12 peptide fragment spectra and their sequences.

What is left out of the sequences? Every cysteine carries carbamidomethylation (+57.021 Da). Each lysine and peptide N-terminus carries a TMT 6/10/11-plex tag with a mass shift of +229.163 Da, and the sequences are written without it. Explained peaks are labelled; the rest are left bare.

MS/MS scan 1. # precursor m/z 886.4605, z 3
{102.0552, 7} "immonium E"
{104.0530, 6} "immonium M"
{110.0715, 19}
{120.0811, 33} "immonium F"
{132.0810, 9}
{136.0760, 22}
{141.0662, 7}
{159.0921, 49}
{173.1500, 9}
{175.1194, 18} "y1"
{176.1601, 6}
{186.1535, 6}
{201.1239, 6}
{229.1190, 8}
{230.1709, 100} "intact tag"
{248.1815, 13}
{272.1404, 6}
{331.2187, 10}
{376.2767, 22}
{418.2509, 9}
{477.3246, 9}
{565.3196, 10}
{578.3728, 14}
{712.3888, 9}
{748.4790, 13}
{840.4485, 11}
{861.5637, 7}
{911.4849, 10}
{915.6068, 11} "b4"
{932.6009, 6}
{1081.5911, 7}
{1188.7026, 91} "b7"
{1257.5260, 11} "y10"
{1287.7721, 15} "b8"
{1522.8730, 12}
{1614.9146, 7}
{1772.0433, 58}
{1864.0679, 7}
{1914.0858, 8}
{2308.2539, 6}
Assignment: KTLNASDVLSAMEEMEFQR
Confidence: high
Chemical formula: C108[13C]8H191N27[15N]2O37S2
Precursor error: -0.4 ppm

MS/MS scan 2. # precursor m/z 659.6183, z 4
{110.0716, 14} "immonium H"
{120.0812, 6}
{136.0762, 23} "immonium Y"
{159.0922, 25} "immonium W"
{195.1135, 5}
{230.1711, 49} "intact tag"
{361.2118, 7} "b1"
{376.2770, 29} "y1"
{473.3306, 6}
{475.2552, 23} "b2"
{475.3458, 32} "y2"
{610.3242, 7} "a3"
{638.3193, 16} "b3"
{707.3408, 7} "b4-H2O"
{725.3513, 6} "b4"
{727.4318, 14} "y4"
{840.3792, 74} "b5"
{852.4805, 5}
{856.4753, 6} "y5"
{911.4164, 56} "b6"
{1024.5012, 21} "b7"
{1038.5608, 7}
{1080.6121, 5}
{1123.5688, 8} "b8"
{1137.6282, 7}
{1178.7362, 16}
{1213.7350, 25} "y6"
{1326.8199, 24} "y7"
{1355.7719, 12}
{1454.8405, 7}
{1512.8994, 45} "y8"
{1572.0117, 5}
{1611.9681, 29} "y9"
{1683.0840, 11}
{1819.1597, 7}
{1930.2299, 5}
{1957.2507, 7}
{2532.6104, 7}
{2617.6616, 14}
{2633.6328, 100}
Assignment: MNYSDAIVWLKEHDVK
Confidence: very high
Chemical formula: C112[13C]12H194N25[15N]3O32S
Precursor error: -0.3 ppm

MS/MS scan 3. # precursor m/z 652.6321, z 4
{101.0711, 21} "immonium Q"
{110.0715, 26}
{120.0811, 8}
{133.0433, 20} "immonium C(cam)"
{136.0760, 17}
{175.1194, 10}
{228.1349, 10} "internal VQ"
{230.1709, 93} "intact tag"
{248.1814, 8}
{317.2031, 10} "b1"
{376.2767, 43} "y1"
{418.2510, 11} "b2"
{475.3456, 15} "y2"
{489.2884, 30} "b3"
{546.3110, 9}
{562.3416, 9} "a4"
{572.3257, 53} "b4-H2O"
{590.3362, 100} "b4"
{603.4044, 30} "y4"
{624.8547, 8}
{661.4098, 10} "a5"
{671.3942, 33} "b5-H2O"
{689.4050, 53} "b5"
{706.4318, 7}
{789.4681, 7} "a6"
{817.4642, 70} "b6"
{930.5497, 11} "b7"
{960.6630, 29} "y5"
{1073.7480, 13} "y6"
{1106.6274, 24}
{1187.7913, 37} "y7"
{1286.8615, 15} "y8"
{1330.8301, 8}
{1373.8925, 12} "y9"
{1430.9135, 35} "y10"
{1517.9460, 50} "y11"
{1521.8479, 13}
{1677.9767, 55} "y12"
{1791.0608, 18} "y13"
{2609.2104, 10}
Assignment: STATVQICSGSVNLKGAVK
Confidence: very high
Chemical formula: C104[13C]12H202N27[15N]3O34S
Precursor error: -1.6 ppm

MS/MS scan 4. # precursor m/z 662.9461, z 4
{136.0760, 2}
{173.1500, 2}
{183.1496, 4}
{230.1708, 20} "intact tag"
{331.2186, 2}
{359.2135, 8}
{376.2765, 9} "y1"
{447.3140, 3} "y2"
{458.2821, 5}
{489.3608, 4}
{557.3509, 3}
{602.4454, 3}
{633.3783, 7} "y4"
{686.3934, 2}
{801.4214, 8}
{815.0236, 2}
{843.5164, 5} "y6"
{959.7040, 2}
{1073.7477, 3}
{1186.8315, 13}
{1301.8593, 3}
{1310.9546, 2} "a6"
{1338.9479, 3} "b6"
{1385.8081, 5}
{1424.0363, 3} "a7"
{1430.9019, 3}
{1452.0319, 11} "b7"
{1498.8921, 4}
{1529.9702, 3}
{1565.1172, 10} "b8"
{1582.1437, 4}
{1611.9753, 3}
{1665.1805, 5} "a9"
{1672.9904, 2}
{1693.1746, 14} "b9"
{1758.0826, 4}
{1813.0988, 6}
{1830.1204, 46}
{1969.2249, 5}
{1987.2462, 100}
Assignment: LKAKPLLLQLPIGEAK
Confidence: very high
Chemical formula: C114[13C]16H226N24[15N]4O28
Precursor error: +0.5 ppm

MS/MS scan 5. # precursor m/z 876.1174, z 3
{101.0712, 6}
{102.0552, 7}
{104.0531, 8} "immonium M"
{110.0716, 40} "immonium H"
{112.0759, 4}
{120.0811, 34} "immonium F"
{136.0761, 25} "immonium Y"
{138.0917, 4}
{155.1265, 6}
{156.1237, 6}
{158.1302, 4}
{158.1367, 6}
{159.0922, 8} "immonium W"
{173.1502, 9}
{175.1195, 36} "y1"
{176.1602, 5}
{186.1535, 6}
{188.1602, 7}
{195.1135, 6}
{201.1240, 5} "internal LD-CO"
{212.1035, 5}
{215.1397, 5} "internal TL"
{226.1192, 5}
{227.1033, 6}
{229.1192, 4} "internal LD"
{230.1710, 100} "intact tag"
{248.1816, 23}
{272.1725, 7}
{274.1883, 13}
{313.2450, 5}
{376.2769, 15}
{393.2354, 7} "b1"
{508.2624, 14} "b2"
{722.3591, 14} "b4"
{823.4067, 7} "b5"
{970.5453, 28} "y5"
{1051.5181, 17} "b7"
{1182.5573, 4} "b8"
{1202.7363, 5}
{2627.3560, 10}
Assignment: YDVDTLDMVFLDHWKDR
Confidence: very high
Chemical formula: C114[13C]8H182N26[15N]2O34S
Precursor error: +0.0 ppm

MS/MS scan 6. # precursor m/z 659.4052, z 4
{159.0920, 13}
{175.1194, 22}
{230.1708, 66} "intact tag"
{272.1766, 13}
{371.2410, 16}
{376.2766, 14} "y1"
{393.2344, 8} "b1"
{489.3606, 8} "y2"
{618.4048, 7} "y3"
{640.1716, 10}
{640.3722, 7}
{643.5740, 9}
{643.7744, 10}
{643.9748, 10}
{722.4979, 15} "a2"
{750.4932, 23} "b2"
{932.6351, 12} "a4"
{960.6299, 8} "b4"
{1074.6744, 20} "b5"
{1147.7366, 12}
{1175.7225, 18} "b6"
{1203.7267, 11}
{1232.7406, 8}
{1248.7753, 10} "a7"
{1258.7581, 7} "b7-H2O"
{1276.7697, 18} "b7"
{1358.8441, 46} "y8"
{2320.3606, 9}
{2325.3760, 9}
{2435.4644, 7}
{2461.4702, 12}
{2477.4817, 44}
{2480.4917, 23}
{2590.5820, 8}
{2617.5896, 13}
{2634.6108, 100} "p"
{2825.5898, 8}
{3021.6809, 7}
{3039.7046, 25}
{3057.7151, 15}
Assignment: YKPLNTTPNATKEIK
Confidence: very high
Chemical formula: C109[13C]16H208N24[15N]4O32
Precursor error: -0.4 ppm

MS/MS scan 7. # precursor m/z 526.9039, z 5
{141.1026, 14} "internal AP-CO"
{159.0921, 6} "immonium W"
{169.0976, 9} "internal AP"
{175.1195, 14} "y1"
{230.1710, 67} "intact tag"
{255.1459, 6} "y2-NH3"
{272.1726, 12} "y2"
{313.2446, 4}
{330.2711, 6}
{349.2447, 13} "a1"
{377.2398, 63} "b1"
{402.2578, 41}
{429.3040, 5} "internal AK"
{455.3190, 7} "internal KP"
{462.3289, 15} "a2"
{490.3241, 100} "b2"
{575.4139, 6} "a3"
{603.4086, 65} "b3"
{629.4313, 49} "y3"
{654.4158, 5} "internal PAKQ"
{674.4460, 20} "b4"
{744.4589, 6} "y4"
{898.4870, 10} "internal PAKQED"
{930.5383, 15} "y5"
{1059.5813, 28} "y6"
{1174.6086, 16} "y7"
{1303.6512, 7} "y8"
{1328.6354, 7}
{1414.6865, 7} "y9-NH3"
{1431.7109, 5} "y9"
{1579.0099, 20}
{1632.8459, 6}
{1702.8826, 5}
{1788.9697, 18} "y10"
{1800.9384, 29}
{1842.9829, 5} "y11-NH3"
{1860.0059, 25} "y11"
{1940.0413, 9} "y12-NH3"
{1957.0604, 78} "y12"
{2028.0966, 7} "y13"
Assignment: FILAPAKQEDEWDKPR
Confidence: very high
Chemical formula: C113[13C]12H195N26[15N]3O32
Precursor error: -0.2 ppm

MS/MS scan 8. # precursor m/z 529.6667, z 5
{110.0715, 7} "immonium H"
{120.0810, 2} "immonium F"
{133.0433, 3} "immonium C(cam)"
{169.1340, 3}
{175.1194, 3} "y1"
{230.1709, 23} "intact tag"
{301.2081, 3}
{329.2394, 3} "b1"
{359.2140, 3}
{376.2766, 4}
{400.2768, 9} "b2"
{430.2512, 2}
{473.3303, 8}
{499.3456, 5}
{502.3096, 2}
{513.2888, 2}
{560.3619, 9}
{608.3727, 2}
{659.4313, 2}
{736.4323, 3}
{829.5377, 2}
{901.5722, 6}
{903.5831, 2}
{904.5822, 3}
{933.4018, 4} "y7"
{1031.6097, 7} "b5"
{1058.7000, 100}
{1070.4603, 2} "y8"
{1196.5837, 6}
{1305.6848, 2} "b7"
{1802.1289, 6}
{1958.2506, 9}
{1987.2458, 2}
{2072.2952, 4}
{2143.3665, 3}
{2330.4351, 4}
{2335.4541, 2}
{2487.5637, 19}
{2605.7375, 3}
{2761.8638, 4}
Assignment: VACNKCNVVAHCFENAHR
Confidence: high
Chemical formula: C105[13C]8H180N34[15N]2O31S3
Precursor error: -0.6 ppm

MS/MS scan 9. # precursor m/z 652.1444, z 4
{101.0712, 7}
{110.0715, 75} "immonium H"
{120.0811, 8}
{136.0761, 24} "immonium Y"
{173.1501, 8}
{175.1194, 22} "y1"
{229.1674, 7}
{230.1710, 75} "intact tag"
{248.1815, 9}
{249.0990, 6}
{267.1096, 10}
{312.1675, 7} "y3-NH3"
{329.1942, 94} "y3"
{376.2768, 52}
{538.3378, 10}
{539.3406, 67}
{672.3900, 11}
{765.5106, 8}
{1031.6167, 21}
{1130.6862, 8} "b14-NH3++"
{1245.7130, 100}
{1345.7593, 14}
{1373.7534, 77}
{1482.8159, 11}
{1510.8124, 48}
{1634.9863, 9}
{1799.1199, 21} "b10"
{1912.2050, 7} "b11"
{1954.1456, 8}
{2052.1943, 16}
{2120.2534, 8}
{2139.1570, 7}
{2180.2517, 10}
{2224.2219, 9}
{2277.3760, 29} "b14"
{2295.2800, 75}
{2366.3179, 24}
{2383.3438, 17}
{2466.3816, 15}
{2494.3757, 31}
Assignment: HGYIKGIVKDIIHDPGR
Confidence: high
Chemical formula: C111[13C]12H200N29[15N]3O29
Precursor error: +0.5 ppm

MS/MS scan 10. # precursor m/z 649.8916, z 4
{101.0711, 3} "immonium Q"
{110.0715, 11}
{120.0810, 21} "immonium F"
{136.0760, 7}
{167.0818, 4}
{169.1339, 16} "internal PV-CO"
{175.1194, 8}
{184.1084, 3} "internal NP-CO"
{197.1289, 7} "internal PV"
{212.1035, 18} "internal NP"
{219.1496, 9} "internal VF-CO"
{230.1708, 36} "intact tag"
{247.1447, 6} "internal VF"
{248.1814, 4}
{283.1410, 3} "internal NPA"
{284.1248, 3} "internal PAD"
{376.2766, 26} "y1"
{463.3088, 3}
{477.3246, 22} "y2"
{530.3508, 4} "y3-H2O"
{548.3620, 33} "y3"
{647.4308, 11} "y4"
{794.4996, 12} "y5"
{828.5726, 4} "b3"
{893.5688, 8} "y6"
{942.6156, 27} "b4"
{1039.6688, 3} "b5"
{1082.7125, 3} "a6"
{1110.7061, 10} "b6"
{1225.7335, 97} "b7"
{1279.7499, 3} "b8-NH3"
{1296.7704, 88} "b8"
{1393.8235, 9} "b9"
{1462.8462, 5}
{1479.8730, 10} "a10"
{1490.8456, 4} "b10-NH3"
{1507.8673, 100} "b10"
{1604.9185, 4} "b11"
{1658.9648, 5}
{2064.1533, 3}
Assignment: QKLNPADAPNPVVFVATK
Confidence: very high
Chemical formula: C111[13C]12H201N26[15N]3O31
Precursor error: +0.6 ppm

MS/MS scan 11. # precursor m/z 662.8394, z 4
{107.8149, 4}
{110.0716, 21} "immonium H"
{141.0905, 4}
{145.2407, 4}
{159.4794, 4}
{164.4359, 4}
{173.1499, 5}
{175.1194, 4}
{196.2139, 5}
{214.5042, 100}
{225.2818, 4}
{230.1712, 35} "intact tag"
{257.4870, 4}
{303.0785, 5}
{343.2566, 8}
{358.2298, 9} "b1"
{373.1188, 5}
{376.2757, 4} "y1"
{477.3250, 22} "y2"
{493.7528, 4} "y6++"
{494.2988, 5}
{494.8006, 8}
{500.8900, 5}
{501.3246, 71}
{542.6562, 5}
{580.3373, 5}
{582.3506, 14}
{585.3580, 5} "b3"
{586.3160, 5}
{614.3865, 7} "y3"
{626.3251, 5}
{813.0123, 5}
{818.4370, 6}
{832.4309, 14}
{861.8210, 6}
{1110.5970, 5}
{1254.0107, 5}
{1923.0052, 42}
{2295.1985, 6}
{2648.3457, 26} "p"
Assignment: QLNEDCSKTQPCDHTK
Confidence: high
Chemical formula: C101[13C]12H185N28[15N]3O37S2
Precursor error: -0.7 ppm

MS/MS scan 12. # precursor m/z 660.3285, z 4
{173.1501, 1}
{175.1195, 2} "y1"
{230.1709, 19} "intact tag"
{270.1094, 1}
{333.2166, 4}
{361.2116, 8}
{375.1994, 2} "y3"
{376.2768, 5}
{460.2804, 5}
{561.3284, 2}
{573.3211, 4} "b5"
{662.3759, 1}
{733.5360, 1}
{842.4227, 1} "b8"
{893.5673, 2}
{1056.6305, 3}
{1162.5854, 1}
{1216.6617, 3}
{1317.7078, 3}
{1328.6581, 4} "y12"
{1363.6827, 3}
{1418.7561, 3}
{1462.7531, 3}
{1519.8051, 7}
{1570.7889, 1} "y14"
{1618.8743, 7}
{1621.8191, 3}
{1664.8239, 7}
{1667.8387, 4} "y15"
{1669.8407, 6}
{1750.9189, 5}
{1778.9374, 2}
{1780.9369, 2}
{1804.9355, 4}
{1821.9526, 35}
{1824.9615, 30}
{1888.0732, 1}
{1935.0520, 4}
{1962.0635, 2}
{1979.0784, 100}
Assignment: GATGGPGDEPLEPAREQGSLDAER
Confidence: high
Chemical formula: C106[13C]4H177N32[15N]O42
Precursor error: +0.6 ppm

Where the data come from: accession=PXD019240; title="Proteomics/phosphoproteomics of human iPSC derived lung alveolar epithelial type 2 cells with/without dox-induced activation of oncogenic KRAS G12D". Material from Homo sapiens was analysed. Protease used: trypsin. Instrument = Q Exactive HF-X. Fragment m/z values are singly charged equivalents where a charge could be assigned, and as recorded otherwise.